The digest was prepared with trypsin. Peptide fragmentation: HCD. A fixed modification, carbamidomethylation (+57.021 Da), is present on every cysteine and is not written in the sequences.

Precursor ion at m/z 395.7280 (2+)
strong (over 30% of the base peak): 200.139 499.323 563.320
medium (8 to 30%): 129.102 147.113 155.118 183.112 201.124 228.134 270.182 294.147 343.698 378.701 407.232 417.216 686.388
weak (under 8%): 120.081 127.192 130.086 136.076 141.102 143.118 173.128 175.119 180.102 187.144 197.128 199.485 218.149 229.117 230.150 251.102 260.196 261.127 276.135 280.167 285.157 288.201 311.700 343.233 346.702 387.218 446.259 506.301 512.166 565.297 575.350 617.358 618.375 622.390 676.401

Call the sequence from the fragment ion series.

Neutral precursor mass: 789.441 Da, from m/z 395.7280 at charge 2+.

y ladder, starting at 19.018 for water plus a proton, read from the C-terminus:
y1 147.113: +128.095 = K
y2 294.147: +147.034 = M(+15.99)
y3 407.232: +113.085 = L/I
y4 506.301: +99.069 = V
y5 563.320: +57.019 = G
y6 676.401: +113.081 = L/I
Step from the final y ion to the whole peptide (MH+): 114.05 = N

b fragments, read from the N-terminus, starting with one proton (1.007):
b2 228.134: +227.127 = possibly A + R, or L/I + N, or Q + V
b3 285.157: +57.023 = G

Calculated mass 789.442 Da; matched peptide NLGVLM[Oxidation]K. Note that the steps do not separate L from I.

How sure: confident
Assignments:
  147.113 y1
  294.147 y2
  407.232 y3
  506.301 y4
  563.320 y5
  676.401 y6
  228.134 b2
  285.157 b3
  129.102 y1-H2O
  130.086 y1-NH3
  230.150 y2-CH4SO
  276.135 y2-H2O
  343.233 y3-CH4SO
  499.323 y5-CH4SO
  200.139 a2
  387.218 p-NH3(2+)
  261.127 LM[Oxidation] internal
  270.182 LGV internal
  417.216 GVLM[Oxidation] internal